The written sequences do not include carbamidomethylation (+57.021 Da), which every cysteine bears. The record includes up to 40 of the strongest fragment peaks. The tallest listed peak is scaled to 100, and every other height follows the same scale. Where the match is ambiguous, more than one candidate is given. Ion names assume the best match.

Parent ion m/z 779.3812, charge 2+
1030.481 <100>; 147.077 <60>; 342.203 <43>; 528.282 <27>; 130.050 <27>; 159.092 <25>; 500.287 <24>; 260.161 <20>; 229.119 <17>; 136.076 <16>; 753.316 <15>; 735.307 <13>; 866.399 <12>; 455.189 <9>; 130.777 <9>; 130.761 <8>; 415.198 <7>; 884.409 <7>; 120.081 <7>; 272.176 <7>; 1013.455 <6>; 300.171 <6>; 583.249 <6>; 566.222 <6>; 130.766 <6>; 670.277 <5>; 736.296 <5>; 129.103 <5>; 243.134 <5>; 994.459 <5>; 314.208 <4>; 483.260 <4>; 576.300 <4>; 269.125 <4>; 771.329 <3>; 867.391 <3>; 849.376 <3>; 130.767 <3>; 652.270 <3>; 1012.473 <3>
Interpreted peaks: 147.077 -> y1+ +Q, 260.161 -> y2+ +L, 576.300 -> y6+, 1030.481 -> y11+, 229.119 -> b2+ +ID, 342.203 -> b3+ +L, 528.282 -> b4+ +W, 130.050 -> y1-NH3+, 243.134 -> y2-NH3+, 1012.473 -> y11-H2O+, 1013.455 -> y11-NH3+, 314.208 -> a3+, 500.287 -> a4+, 269.125 -> internal PGN, 272.176 -> internal LW-CO, 300.171 -> internal LW, 415.198 -> internal DLW, 455.189 -> internal PGNGE, 159.092 -> immonium W
Top candidate: IDLWPGNGEGASTLQ - probable, 90%
Mods: none; Calculated mass: 1556.7471 Da; Precursor error: +0.5 ppm; Share of listed intensity explained: 74%; From protein: Drebrin (DBN1, Q16643); Location: 476-490; Organism: Homo sapiens; Neutral mass: 1556.748 Da; Residues the ladder does not order: I1-D2, P5-E9, G10-T13

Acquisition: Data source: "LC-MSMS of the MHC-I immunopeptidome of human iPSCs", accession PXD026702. Taxon: Homo sapiens. Proteolytic digestion was not part of the sample preparation. The instrument in this experiment was Q Exactive HF.